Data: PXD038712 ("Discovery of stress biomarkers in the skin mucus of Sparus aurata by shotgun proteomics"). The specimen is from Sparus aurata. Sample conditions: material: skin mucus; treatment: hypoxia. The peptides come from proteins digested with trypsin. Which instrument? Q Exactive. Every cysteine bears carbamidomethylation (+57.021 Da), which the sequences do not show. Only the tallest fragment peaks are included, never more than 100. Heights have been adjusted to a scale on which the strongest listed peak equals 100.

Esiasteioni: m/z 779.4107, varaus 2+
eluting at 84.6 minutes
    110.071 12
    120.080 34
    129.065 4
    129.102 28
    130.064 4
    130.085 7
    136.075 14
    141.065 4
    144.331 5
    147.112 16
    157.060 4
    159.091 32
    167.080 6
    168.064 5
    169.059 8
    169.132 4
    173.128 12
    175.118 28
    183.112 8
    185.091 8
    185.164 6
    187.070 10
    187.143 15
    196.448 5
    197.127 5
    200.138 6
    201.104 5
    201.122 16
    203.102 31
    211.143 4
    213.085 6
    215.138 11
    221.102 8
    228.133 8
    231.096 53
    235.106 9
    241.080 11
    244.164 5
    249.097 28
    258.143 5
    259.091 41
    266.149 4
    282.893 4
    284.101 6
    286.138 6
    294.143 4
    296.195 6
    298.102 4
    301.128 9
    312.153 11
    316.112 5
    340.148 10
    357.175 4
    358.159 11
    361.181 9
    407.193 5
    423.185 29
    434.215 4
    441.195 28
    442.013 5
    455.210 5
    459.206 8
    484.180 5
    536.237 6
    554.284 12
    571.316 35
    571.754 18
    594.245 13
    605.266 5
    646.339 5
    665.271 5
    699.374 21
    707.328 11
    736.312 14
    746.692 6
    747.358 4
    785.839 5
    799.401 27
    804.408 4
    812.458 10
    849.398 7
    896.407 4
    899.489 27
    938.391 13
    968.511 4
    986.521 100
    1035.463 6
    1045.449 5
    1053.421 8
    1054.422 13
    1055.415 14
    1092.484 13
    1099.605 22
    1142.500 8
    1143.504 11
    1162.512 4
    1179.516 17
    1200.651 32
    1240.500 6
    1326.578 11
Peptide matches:
1. EEVTISSIQPIGER - confident
Elemental formula: C66H112N18O25; Monoisotopic mass: 1556.8046 Da; Precursor error: +1.4 ppm; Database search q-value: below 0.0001; Taxon: Sparus aurata; Order not fixed by the main ion series: P10-I11, G12-E13
Identified fragments:
175.118 y1
361.181 y3
571.316 y5
699.374 y6
812.458 y7
899.489 y8
986.521 y9
1099.605 y10
1200.651 y11
259.091 b2
358.159 b3
459.206 b4
968.511 y9-H2O
241.080 b2-H2O
340.148 b3-H2O
441.195 b4-H2O
554.284 b5-H2O
231.096 a2
Probable co-eluting peptide: TEFSGGEIAEEMEK, 2+, precursor 778.84. Ions: y1 147.112, y3 407.193, y4 536.237, y6 736.312, y7 849.398, y9 1035.463, y10 1092.484, y11 1179.516, y12 1326.578